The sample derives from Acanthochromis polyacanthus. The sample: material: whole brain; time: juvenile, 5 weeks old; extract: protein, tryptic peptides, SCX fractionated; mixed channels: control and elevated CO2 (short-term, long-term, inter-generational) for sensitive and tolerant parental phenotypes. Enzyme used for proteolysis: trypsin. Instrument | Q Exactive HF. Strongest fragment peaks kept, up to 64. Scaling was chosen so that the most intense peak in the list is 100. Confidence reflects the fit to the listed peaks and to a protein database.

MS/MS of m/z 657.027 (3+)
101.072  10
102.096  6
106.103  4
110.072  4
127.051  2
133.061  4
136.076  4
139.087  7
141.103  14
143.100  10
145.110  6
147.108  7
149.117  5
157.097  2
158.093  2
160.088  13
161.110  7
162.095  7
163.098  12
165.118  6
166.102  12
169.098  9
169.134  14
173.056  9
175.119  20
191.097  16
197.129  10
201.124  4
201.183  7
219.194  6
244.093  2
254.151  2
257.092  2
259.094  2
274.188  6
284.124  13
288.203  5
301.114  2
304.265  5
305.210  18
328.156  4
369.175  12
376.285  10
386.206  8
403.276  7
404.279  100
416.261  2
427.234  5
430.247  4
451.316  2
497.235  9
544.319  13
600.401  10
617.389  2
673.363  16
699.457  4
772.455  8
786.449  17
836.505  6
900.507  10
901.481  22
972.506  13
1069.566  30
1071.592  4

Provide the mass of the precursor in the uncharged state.
Computed: 1968.059 Da. Method: (m/z − 1.00728) × 3.

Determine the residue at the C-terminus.
Arginine, written R.

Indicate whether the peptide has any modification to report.
Yes - an iTRAQ 8-plex tag on the N-terminus.

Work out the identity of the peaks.
175.119 [y1 +R]; 288.203 [y2 +I]; 416.261 [y3 +Q]; 544.319 [y4 +Q]; 673.363 [y5 +E]; 786.449 [y6 +I]; 901.481 [y7 +D]; 972.506 [y8 +A]; 1069.566 [y9 +P]; 404.279 [b1 +[iTRAQ8plex]-V]; 600.401 [b3 +PV]; 772.455 [b5 +GD]; 900.507 [b6 +Q]; 158.093 [y1-NH3]; 376.285 [a1]; 141.103 [int(PA-CO)]; 157.097 [int(VG)]; 169.098 [int(PA)]; 169.134 [int(PV-CO)]; 173.056 [int(GD)]; 197.129 [int(PV)]; 244.093 [int(DQ)]; 254.151 [int(PVG)]; 284.124 [int(PAD)]; 301.114 [int(GDQ)]; 369.175 [int(PVGD)]; 497.235 [int(PVGDQ)]; 101.072 [imm(Q)]; 305.210 [cleaved tag]

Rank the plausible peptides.
[iTRAQ8plex]-VPVGDQPADIEQQIR (secure)

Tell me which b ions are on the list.
b1, b3, b5 and b6.

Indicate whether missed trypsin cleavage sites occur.
Zero missed sites.

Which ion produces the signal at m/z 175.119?
m/z 175.119 is due to y1, that is, the last residue (R), charge 1+.

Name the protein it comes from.
Interferon-induced GTP-binding protein Mx (A0A3Q1GSW4), residues 143 to 157 (other genes whose proteins hold it: 1).